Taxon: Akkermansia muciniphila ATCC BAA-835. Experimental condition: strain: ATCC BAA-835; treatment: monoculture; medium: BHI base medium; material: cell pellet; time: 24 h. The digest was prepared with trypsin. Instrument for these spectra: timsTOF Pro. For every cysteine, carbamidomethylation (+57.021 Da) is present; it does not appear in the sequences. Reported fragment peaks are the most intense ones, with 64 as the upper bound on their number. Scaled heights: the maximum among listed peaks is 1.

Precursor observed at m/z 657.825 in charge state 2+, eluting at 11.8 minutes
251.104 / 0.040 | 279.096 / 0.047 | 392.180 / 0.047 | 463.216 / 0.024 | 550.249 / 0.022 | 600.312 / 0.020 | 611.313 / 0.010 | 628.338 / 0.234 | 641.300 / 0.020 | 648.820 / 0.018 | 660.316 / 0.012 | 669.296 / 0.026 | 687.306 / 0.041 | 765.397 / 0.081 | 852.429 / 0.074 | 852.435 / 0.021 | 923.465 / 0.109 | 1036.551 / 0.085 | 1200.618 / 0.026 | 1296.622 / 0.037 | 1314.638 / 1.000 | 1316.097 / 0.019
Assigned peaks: 1314.64 -> parent | 628.34 -> y5 | 923.47 -> y8 | 1036.55 -> y9 | 765.40 -> y6 | 392.18 -> b3 | 279.10 -> b2 | 687.31 -> b6 | 251.10 -> a2 | 669.30 -> b6-H2O | 463.22 -> b4 | 550.25 -> b5 | 852.44 -> y7 | 600.31 -> y10(2+) | 648.82 -> parent-H2O(2+) | 611.31 -> y5-NH3
Best candidate: DYLASHPQVER 99%
Formula: C57H87N17O19 | Calculated monoisotopic mass: 1313.6364 Da | Share of listed intensity explained: 91% | Backbone bonds with an ion: 6 of 10 | Organism: Akkermansia muciniphila | Measured neutral mass: 1313.635 Da | Peptide ends: one end was not made by the enzyme | Order taken from the database: P7-R11